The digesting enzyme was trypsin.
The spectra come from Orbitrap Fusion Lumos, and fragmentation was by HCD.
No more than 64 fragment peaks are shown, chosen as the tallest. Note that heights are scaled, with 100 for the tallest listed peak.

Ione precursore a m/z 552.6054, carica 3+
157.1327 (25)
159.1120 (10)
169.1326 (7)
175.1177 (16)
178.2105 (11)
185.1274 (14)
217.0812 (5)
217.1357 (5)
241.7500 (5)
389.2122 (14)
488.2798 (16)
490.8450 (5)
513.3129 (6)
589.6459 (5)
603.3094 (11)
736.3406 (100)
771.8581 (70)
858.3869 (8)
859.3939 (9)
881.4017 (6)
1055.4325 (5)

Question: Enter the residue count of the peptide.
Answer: The peptide has 14 residues.

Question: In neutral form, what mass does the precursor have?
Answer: 1654.794 Da, obtained as 3 × (m/z − 1.00728).

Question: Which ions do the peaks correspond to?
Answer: y1 (175.12); y3 (389.21); y4 (488.28); y5 (603.31); y7 (881.40); y12(2+) (736.34); y13(2+) (771.86); b2 (185.13); a2 (157.13)

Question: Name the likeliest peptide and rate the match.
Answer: LAAYRAEYDDVVDR
ID confidence: confident, 99%

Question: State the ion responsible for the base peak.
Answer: The ion observed at m/z 736.3406 is y12(2+). It represents the last 12 residues (AYRAEYDDVVDR), charge 2+.

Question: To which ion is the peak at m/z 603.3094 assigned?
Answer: The ion y5 accounts for m/z 603.3094: the last 5 residues (DVVDR), charge 1+.

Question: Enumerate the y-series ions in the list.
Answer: y1, y3, y4, y5, y7, y12 and y13.

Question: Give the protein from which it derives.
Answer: Cytochrome P450 138 cyp138 (cyp138, I7GAW4), residues 230 to 243 (shared; other genes: 1).